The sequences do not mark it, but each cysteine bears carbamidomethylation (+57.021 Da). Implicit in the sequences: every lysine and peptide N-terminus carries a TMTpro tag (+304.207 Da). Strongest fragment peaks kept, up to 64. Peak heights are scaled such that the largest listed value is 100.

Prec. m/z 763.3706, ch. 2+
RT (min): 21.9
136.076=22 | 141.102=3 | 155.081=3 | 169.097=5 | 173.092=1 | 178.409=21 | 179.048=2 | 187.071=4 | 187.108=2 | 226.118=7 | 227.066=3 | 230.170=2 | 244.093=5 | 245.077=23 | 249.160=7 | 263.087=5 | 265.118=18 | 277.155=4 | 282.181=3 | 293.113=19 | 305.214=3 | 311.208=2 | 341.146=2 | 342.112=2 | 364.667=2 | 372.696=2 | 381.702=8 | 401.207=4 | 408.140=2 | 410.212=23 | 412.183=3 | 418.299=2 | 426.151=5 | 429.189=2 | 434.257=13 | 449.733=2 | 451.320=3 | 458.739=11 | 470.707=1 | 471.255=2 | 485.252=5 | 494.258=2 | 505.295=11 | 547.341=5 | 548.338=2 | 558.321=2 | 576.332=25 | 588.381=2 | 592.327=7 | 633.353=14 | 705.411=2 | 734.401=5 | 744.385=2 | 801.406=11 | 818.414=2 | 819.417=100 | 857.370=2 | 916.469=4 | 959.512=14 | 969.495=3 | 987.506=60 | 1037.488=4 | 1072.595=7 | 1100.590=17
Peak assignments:
263.087,y2
426.151,y3
434.257,b1
505.295,b2
576.332,b3
633.353,b4
819.417,b6
916.469,b7
987.506,b8
1100.590,b9
245.077,y2-H2O
408.140,y3-H2O
558.321,b3-H2O
744.385,b5-H2O
801.406,b6-H2O
969.495,b8-H2O
548.338,a3
959.512,a8
1072.595,a9
141.102,int(PA-CO)
155.081,int(GP)
169.097,int(PA)
187.071,int(GE)
226.118,int(GPA)
244.093,int(GEG)
249.160,int(LY-CO)
265.118,int(YE-CO)
277.155,int(LY)
282.181,int(PAL)
293.113,int(YE)
341.146,int(GEGP)
136.076,imm Y
305.214,cleaved tag
Likeliest peptide: EAAGEGPALYED, 99%
Molecular formula: C60[13C]7H101N13[15N]2O25
Calculated monoisotopic mass: 1524.7269 Da
Share of listed intensity explained: 76%
Cleavages seen: 9 of 11
Protein: DNA repair nuclease/redox regulator APEX1 (APEX1, P27695)
Species: Homo sapiens
Cleavage: one end was not made by the enzyme

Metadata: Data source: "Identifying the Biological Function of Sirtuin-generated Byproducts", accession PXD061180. The specimen is from Homo sapiens. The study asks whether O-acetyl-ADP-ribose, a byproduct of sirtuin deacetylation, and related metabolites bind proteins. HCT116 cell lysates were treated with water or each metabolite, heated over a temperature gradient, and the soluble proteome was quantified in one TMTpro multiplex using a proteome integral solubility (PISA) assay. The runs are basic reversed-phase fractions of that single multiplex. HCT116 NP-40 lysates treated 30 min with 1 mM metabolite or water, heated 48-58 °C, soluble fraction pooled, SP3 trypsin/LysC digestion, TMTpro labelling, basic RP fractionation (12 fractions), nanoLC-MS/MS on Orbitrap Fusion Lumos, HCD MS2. The sample: strain: HCT116; material: cell lysate; extract: soluble fraction after 48-58 °C heat gradient; multiplexed treatments: water control, O-acetyl-ADP-ribose, ADP-ribose, nicotinamide, NAD, AMP (1 mM each). The sample was digested using trypsin. For these measurements the instrument was Orbitrap Fusion Lumos and fragmentation was done by HCD.